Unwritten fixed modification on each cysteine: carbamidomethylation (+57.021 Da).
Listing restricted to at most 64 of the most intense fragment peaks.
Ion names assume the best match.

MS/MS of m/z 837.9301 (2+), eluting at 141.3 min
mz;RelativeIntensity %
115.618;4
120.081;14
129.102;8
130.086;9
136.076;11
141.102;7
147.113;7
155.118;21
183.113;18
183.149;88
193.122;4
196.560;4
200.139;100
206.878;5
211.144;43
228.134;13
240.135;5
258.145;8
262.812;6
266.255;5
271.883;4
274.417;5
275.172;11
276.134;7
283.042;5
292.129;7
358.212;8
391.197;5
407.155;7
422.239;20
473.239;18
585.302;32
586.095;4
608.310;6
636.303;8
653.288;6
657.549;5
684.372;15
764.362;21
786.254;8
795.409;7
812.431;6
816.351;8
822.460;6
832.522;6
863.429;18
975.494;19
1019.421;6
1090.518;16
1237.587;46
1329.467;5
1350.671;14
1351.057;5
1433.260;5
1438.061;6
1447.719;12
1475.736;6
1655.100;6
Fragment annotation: y1 (147.113) | y2 (275.172) | y3 (422.239) | y4 (585.302) | y5 (684.372) | y6 (812.431) | y7 (975.494) | y8 (1090.518) | y9 (1237.587) | y10 (1350.671) | y11 (1447.719) | b2 (228.134) | b7 (863.429) | y1-H2O (129.102) | y1-NH3 (130.086) | y2-NH3 (258.145) | y6-NH3 (795.409) | a2 (200.139) | internal-IP-CO (183.149) | internal-IP (211.144) | internal-FQ (276.134) | internal-YQ (292.129) | internal-PIF (358.212) | internal-YQV (391.197) | internal-DYQ (407.155) | internal-PIFD (473.239) | internal-PIFDY (636.303) | internal-PIFDYQ (764.362) | Imm-F (120.081) | Imm-Y (136.076)
Likeliest peptide: NIPIFDYQVYFQK (99%)
Molecular formula: C82H115N17O21; Monoisotopic mass: 1673.8453 Da; Mass error: +0.2 ppm; Matched intensity: 77%; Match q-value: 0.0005

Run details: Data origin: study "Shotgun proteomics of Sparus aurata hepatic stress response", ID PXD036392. The sample under study is from Sparus aurata. The sample: material: liver; trial: net handling; time: 45 days. The enzyme used for digestion was trypsin. MS used: Q Exactive.